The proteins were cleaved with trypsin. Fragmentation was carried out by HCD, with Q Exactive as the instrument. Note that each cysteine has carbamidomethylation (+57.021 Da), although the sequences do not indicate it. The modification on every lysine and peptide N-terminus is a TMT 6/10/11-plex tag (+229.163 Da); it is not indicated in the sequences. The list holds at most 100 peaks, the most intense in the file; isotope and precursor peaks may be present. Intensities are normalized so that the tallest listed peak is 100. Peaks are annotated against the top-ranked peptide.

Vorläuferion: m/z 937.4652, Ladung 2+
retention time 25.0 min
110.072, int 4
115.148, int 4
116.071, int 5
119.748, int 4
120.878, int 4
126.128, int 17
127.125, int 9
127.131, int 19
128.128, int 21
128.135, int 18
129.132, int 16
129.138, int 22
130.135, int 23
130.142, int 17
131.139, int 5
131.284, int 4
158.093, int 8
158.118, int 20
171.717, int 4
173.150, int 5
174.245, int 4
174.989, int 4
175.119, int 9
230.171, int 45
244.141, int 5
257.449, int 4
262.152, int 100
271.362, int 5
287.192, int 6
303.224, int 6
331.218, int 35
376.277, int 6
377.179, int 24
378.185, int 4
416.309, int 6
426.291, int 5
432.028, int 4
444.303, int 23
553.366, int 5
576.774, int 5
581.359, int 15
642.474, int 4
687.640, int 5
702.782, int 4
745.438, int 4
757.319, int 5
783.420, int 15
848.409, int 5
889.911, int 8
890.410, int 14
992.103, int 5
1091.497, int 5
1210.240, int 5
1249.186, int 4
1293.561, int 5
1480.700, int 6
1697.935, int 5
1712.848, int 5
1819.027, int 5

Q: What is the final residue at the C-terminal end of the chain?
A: The residue is arginine (R).

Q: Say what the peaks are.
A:
y1 175.119
y2 262.152
y3 377.179
y8 848.409
y10 1091.497
y12 1293.561
b1 331.218
b2 444.303
b3 581.359
b5 783.420
y1-NH3 158.093
y2-H2O 244.141
b2-H2O 426.291
b9-H2O++ 576.774
a1 303.224
a2 416.309
a3 553.366
Imm-H 110.072
intact tag 230.171
reporter 126.128
reporter 127.125
reporter 127.131
reporter 128.128
reporter 128.135
reporter 129.132
reporter 129.138
reporter 130.135
reporter 130.142
reporter 131.139
y3 isotope 378.185

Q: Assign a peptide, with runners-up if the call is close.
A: TLHSDNEGSVIDDSR (confidence 99%)

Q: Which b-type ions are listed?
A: b1, b2, b3 and b5.

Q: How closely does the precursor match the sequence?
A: The expected m/z is 937.4581, making the error +7.6 ppm.